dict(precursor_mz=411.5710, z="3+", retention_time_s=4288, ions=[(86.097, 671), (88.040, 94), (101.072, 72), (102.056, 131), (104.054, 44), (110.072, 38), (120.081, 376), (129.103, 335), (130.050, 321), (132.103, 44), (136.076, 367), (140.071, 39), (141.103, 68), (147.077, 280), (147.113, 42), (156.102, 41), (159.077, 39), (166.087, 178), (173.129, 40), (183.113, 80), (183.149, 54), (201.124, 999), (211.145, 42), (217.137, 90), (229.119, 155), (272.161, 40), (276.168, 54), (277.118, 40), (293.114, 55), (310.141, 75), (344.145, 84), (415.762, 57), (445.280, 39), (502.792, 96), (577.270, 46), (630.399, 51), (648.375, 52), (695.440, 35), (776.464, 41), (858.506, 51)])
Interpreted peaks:
- imm. L/I, 86.097
- a1, 88.040
- imm. Q, 101.072
- y1-NH3, 130.050
- imm. Y, 136.076
- y1, 147.077
- int(PI-CO), 183.149
- a2, 201.124
- int(PI), 211.145
- b2, 229.119
- y2-NH3, 293.114
- y2, 310.141
- b3, 344.145
- y7²⁺, 445.280
- y8²⁺, 502.792
- y5, 648.375
- y6, 776.464
Hits:
* DLDLKKPIYQ, 0.99
Modified residues: none; Bond coverage: 6 of 9; Species: Nematostella vectensis; Precursor neutral mass: 1231.691 Da

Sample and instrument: Taxonomy: Nematostella vectensis. The sample: material: whole polyps (3 females pooled); strain: North Carolina population; treatment: control (20 °C, normal conditions). Protease: trypsin. Spectra were recorded on Q Exactive using HCD fragmentation.